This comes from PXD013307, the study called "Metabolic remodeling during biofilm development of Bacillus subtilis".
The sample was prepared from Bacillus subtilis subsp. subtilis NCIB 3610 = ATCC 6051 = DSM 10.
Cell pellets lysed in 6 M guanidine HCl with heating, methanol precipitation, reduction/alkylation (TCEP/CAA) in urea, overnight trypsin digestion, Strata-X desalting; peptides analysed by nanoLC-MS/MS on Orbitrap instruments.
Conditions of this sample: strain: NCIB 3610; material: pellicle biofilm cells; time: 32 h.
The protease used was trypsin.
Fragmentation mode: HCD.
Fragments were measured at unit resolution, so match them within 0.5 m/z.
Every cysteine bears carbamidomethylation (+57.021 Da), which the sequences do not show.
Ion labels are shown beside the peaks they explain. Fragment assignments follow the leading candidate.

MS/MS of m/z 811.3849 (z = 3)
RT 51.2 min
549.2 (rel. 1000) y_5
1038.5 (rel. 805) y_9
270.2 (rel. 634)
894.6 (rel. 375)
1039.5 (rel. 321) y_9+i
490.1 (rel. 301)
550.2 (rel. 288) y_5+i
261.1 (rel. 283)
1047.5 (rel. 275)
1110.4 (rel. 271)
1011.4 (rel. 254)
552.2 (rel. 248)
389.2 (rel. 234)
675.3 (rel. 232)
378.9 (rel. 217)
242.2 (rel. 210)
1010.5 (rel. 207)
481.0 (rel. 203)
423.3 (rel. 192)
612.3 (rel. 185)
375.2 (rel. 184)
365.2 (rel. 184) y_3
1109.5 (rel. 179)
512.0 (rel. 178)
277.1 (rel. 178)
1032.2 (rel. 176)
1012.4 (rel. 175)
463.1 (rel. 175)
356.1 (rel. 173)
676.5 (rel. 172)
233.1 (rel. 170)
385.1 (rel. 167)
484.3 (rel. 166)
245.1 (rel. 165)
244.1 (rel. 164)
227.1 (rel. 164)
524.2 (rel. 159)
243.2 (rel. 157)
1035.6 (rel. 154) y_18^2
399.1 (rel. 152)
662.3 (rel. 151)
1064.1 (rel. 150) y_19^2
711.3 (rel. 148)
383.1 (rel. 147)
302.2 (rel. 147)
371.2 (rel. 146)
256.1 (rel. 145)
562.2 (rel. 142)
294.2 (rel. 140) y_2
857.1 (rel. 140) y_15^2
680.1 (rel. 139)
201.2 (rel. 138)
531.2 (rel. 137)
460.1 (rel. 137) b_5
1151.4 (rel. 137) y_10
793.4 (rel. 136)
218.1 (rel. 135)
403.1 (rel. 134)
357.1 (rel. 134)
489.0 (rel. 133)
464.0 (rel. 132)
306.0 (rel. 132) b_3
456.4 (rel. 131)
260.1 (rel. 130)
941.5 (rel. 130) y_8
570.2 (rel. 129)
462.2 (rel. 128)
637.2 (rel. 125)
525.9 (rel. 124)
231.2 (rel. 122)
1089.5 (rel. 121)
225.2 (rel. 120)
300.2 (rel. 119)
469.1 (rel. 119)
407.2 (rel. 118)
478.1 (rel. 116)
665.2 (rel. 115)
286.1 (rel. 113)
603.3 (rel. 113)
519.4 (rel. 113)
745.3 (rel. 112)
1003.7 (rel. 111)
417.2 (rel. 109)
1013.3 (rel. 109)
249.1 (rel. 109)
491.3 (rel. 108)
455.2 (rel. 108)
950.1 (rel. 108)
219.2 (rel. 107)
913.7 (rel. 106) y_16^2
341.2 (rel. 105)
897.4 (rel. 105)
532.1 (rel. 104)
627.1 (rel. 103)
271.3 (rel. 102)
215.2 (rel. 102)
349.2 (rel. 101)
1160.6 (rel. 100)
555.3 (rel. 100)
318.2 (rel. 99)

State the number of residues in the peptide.
Peptide length = 22 residues.

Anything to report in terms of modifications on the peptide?
Yes, specifically oxidation on M6.

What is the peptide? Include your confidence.
TGFGPM[Oxidation]LGGFHYLPYNDPSAFK (confidence 99%)

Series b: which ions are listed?
b3 and b5.

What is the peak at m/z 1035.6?
m/z 1035.6 is y_18^2: the last 18 residues (PMLGGFHYLPYNDPSAFK), charge 2+.